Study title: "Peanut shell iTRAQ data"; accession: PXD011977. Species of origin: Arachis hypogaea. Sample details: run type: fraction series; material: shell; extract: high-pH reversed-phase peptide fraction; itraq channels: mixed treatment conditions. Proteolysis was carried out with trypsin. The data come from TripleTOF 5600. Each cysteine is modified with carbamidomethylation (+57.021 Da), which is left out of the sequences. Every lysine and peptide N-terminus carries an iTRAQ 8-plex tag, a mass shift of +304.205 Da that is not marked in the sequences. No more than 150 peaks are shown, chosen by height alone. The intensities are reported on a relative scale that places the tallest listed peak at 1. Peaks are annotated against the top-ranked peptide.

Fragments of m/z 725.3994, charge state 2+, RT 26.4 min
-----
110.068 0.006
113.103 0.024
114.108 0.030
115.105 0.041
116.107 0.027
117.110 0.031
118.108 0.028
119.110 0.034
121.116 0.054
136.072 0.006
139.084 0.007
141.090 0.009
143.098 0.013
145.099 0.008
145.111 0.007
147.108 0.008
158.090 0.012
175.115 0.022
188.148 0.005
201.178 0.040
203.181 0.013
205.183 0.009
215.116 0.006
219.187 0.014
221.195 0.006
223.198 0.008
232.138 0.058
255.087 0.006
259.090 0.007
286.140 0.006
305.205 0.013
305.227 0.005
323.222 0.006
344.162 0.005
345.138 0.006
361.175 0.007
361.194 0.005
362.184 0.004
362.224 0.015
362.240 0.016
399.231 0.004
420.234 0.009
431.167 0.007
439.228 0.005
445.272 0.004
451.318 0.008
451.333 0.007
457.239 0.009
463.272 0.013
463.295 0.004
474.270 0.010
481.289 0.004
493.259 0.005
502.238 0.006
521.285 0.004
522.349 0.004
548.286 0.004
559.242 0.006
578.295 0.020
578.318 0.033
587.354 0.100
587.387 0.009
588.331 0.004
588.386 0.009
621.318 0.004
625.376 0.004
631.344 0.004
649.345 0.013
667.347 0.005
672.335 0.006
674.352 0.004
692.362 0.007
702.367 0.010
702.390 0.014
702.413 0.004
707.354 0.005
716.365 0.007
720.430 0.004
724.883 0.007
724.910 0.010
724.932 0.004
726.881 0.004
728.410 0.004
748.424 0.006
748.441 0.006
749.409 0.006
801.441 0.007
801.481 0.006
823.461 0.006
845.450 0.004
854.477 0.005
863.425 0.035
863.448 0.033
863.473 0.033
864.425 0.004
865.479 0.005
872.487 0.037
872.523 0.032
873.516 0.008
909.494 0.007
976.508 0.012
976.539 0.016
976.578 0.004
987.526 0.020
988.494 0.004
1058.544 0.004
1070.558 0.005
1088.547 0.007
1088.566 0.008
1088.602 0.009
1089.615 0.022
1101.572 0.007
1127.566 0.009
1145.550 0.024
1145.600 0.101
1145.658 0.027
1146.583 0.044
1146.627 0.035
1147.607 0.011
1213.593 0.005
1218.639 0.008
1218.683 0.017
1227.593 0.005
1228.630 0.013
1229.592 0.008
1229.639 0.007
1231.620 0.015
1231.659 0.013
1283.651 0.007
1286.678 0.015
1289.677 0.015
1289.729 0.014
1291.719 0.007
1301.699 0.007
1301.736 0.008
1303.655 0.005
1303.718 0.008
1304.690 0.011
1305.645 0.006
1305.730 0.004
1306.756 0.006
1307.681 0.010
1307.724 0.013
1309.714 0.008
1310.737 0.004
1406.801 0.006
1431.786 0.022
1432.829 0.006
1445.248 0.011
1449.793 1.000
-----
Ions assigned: {"113.10": "reporter ion", "114.11": "reporter ion", "115.11": "reporter ion", "116.11": "reporter ion", "117.11": "reporter ion", "118.11": "reporter ion", "119.11": "reporter ion", "121.12": "reporter ion", "158.09": "y1-NH3", "175.12": "y1", "215.12": "y2-NH3", "232.14": "y2", "344.16": "y3-NH3", "362.24": "b1", "445.27": "b2-H2O", "457.24": "y4-NH3", "474.27": "y4", "578.32": "b3", "587.35": "y5", "631.34": "b4-H2O", "649.35": "b4", "702.37": "y6", "748.42": "b5", "801.44": "y7", "845.45": "b6-H2O", "854.48": "y8-H2O", "863.45": "b6", "872.49": "y8", "976.54": "b7", "987.53": "y9", "1070.56": "y10-H2O", "1088.57": "y10", "1089.62": "b8", "1218.64": "b9", "1449.79": "prec"}
Proposed peptide: GTDAVDILEGR (confident, 99%)
Molecular formula: C54[13C]7H104N17[15N]O22 | Monoisotopic mass: 1448.7778 Da | Precursor error: +4.5 ppm | Bonds covered: 10 of 10 | Residues the ladder does not order: none